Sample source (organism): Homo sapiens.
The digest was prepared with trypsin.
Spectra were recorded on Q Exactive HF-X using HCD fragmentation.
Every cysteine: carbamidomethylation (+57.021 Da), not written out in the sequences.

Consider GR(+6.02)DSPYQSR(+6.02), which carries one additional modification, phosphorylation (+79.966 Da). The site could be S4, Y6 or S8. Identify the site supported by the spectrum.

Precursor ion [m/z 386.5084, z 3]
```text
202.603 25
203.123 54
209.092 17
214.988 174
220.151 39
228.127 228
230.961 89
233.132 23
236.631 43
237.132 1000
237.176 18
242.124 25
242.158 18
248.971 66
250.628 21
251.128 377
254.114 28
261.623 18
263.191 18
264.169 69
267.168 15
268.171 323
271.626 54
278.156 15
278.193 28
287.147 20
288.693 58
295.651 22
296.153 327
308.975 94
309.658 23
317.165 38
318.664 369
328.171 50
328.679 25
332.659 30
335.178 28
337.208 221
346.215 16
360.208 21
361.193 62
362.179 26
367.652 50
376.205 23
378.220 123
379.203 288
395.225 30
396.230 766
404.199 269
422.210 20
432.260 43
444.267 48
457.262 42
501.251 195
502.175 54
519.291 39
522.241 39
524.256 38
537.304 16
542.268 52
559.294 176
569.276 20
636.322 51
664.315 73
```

There is a fit between y5++ at 328.679, b4+ at 502.175 and y4+ at 559.294 and S4, and none between y5++ at 328.679, b4+ at 502.175 and y4+ at 559.294 and Y6. S4 accounts for y2+ at 268.171, y3+ at 396.230 and y4+ at 559.294, which S8 cannot do. The modification lies on S4, hence GR(+6.02)DS(+79.97)PYQSR(+6.02).

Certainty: 99%
Ion assignments: 202.60 [b4-H3PO4++], 203.12 [b2-NH3+], 220.15 [b2+], 251.13 [b5-H3PO4++], 268.17 [y2+], 278.16 [int. R(+6.02)D], 317.17 [b3-H2O+], 328.68 [y5++], 332.66 [b6-H3PO4++], 335.18 [b3+], 378.22 [y3-H2O+], 379.20 [y3-NH3+], 396.23 [y3+], 404.20 [b4-H3PO4+], 501.25 [b5-H3PO4+], 502.18 [b4+], 542.27 [y4-NH3+], 559.29 [y4+], 664.32 [b6-H3PO4+]